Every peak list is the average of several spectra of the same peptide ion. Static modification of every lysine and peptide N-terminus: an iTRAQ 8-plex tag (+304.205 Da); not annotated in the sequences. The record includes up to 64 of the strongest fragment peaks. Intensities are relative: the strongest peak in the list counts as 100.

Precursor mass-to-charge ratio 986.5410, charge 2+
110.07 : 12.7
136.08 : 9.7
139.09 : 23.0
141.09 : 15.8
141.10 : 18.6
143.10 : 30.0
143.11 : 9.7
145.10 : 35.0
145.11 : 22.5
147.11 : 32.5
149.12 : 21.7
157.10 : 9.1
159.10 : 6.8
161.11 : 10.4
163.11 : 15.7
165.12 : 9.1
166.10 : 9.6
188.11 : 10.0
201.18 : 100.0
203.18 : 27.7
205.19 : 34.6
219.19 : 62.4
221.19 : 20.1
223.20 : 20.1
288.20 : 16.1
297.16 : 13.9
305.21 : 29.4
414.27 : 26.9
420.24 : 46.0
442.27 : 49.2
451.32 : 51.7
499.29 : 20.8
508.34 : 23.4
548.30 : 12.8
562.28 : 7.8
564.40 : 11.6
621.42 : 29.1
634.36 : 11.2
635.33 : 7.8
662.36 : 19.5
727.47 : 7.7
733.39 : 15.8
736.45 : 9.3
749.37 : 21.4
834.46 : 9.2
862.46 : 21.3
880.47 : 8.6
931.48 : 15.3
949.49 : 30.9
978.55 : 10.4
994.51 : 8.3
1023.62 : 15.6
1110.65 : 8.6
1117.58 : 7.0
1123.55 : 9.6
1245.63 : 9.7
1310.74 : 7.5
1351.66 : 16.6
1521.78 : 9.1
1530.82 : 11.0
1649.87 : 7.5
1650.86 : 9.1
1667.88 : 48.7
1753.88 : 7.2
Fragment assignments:
- y1 +K, 451.32
- y2 +G, 508.34
- y3 +L, 621.42
- y4 +D, 736.45
- y9, 1310.74
- y11 +GY, 1530.82
- b1 +H, 442.27
- b2 +G, 499.29
- b3 +Y, 662.36
- b4 +A, 733.39
- b5 +F, 880.47
- b6 +N, 994.51
- b7 +E, 1123.55
- b7++, 562.28
- b9 +LD, 1351.66
- b11 +LG, 1521.78
- b5-H2O, 862.46
- a1, 414.27
- a3, 634.36
- immonium H, 110.07
- immonium Y, 136.08
- cleaved tag, 305.21
Hits:
#1 HGYAFNELDLGK: 99%
Modifications: only the fixed ones; Formula: C76[13C]14H138N22[15N]2O25; Calculated monoisotopic mass: 1971.0675 Da; Backbone bonds with an ion: 11 of 11; Protein: Macrodomain Ori protein (maoP, P0ADN2); Residues: 38-49

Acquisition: Source species: Escherichia coli. Ion dissociation was performed by HCD.